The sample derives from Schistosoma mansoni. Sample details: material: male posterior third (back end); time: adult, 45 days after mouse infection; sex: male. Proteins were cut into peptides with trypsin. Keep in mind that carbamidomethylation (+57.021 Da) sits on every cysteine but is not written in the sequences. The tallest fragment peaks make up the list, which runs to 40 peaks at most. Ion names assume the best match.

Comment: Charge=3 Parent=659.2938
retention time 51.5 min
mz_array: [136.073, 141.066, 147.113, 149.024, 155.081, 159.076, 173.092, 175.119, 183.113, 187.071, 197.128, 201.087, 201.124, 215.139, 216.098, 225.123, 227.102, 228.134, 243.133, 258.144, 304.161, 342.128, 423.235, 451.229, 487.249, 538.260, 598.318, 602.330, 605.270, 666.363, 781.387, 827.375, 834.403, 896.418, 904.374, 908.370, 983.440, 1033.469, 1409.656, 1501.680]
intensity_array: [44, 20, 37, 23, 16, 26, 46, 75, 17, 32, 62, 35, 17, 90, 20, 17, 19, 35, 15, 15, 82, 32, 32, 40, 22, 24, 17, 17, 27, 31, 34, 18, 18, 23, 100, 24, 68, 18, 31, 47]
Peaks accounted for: 175.119 [y1]; 983.440 [y8]; 781.387 [y6]; 423.235 [y3]; 187.071 [b2]; 1409.656 [y12-CH4SO]; 666.363 [y5]; 159.076 [a2]; 538.260 [y4]; 896.418 [y7]
Ranking: {"GESQTTM[+15.9949]ELSDDKDFTR": 0.90}
Modified residues: oxidation on M7 | Elemental formula: C79H126N22O35S | Explained intensity: 27% | Bonds covered: 8 of 16 | Protein match: T-complex protein 1 subunit gamma (A0A3Q0KEY1) | Residues: 254-270 | Observed mass: 1974.860 Da | Order taken from the database: G1-E2, S3-L9, F15-T16